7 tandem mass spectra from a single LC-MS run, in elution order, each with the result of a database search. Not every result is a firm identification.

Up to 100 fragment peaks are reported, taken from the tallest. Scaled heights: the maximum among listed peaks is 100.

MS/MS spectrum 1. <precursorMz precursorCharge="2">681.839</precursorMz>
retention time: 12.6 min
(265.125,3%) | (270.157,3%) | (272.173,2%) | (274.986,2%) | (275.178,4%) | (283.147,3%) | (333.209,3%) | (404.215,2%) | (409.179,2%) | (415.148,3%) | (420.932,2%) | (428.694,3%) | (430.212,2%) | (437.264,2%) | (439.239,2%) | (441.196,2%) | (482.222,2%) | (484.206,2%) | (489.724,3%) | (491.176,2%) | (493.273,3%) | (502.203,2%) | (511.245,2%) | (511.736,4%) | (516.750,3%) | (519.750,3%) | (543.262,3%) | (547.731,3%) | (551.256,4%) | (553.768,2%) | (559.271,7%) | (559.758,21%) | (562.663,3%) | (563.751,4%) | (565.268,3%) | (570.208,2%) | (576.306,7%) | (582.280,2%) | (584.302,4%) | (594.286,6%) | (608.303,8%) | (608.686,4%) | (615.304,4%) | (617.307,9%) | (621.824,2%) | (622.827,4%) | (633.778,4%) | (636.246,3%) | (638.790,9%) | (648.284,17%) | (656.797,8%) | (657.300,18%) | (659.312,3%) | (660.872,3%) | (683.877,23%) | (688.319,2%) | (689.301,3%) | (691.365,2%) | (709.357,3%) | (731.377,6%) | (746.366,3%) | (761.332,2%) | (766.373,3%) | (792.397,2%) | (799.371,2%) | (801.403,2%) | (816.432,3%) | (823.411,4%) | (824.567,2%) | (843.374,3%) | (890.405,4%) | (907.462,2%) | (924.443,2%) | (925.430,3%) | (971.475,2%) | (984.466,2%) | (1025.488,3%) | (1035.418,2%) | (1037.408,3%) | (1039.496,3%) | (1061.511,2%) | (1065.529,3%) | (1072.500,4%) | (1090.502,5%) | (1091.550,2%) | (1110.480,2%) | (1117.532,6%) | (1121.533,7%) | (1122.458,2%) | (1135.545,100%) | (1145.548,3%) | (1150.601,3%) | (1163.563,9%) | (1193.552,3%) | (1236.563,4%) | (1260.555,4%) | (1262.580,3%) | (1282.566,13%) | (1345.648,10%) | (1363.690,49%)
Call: no confident match

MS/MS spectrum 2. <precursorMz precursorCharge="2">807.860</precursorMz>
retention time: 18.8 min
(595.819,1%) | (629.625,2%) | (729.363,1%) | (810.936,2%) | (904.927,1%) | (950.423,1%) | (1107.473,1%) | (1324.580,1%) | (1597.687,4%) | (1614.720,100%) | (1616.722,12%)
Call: unassigned

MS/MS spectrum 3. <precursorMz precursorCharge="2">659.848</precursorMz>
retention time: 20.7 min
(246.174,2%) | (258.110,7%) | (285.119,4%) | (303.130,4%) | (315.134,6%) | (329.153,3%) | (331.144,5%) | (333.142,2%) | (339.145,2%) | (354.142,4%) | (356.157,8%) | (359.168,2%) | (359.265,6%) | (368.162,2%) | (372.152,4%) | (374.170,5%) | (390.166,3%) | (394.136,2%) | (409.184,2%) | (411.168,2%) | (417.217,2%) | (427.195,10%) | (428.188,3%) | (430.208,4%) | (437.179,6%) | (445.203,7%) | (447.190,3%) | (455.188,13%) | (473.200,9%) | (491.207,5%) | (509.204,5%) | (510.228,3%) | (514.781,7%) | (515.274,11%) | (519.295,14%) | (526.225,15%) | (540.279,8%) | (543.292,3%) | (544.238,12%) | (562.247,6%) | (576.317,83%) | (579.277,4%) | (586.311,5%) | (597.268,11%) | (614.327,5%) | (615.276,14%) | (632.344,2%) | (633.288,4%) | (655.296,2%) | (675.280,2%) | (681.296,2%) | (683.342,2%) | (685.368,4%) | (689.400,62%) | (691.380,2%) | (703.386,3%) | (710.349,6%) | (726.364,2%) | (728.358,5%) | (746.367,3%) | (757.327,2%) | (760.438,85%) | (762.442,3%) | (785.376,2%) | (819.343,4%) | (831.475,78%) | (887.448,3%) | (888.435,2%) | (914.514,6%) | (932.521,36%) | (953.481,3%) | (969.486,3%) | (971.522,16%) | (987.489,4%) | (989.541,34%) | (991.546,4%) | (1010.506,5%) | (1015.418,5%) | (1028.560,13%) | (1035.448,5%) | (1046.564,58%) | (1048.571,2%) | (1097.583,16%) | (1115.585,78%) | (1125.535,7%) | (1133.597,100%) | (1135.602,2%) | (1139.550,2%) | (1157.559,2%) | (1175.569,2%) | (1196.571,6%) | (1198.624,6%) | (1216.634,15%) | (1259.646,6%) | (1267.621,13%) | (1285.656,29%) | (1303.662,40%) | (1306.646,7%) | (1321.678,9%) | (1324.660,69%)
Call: unassigned

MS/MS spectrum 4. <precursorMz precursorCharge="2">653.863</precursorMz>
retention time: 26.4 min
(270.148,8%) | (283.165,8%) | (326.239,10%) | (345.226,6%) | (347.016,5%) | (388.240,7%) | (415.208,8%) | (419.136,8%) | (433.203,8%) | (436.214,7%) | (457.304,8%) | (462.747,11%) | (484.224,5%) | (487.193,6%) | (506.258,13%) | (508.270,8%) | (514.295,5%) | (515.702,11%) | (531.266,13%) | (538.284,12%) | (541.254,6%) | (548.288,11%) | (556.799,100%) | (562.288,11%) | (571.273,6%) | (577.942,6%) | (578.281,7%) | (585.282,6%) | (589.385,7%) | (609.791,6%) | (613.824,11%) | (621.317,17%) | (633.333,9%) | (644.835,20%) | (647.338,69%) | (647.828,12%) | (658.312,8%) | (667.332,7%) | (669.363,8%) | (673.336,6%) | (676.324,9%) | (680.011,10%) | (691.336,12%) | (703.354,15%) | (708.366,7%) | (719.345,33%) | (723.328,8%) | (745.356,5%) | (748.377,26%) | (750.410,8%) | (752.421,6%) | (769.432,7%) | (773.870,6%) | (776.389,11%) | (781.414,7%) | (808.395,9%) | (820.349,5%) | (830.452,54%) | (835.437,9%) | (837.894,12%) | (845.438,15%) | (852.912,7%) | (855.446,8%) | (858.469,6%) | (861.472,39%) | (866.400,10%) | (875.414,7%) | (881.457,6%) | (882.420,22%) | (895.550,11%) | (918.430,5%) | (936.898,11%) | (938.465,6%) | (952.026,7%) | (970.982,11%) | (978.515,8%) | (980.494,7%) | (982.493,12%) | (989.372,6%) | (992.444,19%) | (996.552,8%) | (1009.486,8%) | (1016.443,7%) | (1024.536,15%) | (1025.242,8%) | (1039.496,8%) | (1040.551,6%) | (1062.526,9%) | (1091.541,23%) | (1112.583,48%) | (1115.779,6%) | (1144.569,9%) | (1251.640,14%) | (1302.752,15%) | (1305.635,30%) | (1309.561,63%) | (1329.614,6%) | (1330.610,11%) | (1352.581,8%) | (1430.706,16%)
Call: none found

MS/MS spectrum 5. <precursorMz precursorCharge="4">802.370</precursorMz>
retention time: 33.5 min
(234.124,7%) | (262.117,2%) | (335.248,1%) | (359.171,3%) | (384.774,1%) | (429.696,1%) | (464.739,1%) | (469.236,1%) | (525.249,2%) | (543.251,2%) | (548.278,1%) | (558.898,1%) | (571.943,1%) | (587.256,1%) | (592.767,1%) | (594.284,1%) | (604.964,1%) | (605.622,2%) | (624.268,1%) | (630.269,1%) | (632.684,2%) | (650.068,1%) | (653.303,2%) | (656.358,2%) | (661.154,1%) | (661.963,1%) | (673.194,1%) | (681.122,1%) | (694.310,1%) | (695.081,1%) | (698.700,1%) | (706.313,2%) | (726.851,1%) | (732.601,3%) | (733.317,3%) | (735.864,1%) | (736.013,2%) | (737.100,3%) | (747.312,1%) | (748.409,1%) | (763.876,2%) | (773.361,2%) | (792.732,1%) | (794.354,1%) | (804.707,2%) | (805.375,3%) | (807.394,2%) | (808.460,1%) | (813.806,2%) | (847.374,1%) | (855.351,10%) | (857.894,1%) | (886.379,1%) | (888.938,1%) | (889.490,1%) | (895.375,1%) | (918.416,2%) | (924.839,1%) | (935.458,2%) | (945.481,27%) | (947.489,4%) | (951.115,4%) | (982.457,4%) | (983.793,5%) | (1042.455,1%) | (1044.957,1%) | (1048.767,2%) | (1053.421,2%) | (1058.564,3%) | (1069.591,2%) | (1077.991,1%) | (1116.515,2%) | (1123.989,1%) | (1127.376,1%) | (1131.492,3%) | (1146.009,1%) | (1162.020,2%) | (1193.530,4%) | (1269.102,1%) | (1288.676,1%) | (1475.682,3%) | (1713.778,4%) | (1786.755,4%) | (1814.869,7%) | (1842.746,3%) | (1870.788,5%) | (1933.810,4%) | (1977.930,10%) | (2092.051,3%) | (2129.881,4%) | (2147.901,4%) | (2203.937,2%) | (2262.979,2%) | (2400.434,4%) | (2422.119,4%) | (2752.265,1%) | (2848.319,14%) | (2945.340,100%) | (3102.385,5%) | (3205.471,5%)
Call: no confident match

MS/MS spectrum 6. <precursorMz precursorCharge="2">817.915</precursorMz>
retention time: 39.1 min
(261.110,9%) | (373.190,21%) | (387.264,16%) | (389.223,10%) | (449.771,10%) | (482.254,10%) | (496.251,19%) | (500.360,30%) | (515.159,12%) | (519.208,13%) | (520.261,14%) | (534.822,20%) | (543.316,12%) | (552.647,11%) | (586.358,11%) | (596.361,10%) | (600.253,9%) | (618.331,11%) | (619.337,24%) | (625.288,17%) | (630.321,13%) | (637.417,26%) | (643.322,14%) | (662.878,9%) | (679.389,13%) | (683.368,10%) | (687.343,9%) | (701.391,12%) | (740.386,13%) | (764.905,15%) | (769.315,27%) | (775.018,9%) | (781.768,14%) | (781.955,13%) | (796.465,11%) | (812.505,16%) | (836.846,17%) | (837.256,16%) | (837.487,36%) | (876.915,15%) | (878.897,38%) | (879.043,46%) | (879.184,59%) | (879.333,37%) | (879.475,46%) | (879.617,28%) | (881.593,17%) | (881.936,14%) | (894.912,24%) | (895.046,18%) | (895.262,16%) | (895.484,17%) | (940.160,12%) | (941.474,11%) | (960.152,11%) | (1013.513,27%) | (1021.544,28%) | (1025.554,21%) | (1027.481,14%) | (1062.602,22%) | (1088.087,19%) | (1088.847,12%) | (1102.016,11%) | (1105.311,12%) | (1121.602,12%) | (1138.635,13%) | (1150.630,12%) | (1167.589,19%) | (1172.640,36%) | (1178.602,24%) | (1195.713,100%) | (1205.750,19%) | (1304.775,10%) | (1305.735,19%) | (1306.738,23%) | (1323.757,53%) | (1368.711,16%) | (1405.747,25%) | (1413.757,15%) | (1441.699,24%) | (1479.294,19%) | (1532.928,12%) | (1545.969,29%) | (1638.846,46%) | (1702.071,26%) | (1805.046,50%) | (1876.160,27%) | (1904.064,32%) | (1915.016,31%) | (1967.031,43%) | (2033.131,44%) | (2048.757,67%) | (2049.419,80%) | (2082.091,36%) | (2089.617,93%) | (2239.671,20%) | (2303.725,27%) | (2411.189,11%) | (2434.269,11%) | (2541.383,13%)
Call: none found

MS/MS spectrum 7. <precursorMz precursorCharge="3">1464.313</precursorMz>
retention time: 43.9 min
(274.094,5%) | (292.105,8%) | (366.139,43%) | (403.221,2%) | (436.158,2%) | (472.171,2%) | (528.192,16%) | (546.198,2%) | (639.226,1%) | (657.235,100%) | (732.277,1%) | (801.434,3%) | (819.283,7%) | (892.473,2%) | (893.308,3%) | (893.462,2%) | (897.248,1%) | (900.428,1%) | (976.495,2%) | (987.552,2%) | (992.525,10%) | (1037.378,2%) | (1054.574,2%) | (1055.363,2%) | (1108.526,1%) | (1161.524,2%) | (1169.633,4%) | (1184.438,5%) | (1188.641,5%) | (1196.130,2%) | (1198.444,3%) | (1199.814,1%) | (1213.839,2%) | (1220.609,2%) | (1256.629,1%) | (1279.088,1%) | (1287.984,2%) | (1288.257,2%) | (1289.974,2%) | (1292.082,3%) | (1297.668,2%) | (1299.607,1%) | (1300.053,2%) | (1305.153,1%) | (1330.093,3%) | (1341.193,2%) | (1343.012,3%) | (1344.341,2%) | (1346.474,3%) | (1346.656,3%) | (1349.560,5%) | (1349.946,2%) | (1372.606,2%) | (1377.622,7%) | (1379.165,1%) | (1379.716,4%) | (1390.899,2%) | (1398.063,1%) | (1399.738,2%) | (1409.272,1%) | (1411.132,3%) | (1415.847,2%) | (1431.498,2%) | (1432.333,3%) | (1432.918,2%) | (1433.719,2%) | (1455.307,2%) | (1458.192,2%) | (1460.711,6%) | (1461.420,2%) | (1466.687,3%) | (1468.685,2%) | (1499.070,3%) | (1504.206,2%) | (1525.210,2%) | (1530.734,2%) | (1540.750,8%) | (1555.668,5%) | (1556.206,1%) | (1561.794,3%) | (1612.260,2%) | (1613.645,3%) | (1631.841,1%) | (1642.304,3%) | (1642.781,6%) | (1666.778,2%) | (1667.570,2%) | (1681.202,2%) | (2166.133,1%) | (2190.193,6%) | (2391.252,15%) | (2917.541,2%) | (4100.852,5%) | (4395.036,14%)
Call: no reliable match

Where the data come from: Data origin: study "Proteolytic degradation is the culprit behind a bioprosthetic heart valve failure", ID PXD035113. The sample was prepared from Homo sapiens. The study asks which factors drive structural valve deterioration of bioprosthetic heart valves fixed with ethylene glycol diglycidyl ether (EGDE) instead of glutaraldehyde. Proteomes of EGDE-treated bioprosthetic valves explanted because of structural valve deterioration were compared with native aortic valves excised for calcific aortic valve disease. The sample was digested using trypsin. MS used: maXis.